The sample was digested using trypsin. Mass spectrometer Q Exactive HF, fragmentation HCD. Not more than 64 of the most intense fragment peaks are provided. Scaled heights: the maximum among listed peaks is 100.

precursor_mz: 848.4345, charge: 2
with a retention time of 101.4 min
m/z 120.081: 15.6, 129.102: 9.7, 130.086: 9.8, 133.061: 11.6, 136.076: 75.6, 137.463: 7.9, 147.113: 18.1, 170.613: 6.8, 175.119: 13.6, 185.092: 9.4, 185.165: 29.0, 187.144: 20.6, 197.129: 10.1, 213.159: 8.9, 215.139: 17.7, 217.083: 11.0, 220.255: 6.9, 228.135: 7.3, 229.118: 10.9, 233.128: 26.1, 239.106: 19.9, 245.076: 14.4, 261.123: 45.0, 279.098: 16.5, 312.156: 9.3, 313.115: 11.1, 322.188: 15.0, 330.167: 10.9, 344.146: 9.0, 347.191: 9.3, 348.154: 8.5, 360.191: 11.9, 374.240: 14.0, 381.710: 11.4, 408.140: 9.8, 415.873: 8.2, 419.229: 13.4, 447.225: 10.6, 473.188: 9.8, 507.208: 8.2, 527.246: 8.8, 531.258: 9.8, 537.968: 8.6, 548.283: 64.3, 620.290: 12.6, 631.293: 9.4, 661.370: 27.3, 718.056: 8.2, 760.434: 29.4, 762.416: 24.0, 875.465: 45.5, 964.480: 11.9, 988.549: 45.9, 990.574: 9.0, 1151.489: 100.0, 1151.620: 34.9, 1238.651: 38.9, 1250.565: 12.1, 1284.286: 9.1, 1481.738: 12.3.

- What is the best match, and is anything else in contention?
  LTDQSYIDVLPEFR 99%

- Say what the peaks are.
  175.119: y1
322.188: y2
548.283: y4
661.370: y5
760.434: y6
875.465: y7
988.549: y8
1151.620: y9
1238.651: y10
1481.738: y12
215.139: b2
330.167: b3
531.258: y4-NH3
197.129: b2-H2O
312.156: b3-H2O
527.246: b5-H2O
187.144: a2
185.165: int VL-CO
213.159: int VL
217.083: int TD
229.118: int ID
120.081: Imm-F
136.076: Imm-Y

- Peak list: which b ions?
  b2 and b3.